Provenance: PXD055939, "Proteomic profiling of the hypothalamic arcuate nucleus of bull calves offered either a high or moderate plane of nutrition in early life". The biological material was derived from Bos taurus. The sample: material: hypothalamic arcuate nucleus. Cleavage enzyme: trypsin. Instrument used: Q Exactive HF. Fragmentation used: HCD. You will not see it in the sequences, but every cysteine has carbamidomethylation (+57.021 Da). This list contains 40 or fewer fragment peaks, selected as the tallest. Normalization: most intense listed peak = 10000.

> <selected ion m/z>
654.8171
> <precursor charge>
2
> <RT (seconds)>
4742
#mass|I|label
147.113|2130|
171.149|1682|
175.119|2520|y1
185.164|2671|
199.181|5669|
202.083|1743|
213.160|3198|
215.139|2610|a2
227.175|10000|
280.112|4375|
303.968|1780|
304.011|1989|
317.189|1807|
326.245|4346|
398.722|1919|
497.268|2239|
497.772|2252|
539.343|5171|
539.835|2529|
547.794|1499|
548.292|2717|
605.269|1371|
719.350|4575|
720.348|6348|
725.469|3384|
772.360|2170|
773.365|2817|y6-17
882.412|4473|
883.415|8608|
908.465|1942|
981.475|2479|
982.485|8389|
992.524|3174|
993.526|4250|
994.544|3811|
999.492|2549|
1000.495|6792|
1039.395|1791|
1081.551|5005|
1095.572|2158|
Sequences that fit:
#1 ELEFQQMLDR [60%]
#2 something else [40%]